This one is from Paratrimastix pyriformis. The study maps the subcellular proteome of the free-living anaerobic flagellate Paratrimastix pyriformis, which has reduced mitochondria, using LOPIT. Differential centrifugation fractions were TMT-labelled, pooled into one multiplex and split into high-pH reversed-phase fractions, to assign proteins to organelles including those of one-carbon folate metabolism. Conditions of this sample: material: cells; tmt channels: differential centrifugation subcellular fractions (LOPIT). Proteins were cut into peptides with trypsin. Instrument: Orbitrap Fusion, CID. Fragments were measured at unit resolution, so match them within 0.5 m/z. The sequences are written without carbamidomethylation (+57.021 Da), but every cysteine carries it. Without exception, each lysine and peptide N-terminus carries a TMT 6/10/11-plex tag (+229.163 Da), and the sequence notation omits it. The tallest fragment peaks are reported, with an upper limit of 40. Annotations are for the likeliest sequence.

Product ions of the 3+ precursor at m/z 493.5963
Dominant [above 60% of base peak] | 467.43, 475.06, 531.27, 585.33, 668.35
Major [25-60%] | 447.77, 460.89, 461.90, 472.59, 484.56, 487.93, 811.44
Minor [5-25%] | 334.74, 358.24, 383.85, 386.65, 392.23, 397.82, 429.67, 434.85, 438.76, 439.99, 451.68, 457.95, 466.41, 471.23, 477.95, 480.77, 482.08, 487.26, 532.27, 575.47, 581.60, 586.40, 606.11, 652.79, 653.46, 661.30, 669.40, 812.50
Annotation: {"y4": 531.27, "y5": 668.35, "y5 2+": 334.74, "y7 2+": 447.77, "b2": 358.24, "b3": 471.23, "b4": 585.33, "b6": 811.44, "b7 2+": 475.06, "b10 2+": 652.79, "prec-H2O 3+": 487.93, "y4 isotope": 532.27, "b4 isotope": 586.40, "y5 isotope": 669.40, "b6 isotope": 812.50}
Rank 1: GALNPEHPQMR
Estimated probability: 0.99
Modifications: only the fixed ones
Chemical formula: C60[13C]4H104N19[15N]O18S
Monoisotopic mass: 1477.7663 Da
Precursor error: +0.5 ppm
Precursor neutral mass: 1477.767 Da
Residues the ladder does not order: G1-A2, P5-E6, P8-M10